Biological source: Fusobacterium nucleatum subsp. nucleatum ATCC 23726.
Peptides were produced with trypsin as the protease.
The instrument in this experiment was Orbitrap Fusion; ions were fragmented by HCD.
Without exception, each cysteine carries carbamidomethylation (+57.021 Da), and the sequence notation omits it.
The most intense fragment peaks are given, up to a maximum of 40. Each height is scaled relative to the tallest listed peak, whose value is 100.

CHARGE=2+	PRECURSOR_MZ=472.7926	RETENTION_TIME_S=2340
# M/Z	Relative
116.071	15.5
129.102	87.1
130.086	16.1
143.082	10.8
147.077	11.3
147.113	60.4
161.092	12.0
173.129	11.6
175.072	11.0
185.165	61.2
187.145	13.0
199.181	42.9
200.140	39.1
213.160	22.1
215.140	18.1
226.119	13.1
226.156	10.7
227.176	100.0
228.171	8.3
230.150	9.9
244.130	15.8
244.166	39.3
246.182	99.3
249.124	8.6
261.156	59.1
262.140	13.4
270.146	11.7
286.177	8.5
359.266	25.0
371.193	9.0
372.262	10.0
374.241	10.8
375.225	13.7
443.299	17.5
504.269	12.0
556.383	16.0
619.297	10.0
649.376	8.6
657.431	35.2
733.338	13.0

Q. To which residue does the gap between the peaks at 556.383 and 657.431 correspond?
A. The gap is 101.048, which matches threonine (T), residue mass 101.048.

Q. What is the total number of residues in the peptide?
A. 9 amino acid residues.

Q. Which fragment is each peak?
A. 147.11 (y(1) +K); 244.17 (y(2) +P); 372.26 (y(3) +K); 443.30 (y(4) +A); 556.38 (y(5) +I); 657.43 (y(6) +T); 175.07 (b(2) +SS); 129.10 (y(1)-H2O); 130.09 (y(1)-NH3); 226.16 (y(2)-H2O); 270.15 (b(3)-H2O); 371.19 (b(4)-H2O); 147.08 (a(2)); 286.18 (int. TIA)

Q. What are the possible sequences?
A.
1. SSITIAKPK (0.99)
Likely also present: LVNDELDK (2+), giving 213.16 (b(2)); 262.14 (y(2)); 375.23 (y(3)); 504.27 (y(4)); 619.30 (y(5)); 733.34 (y(6))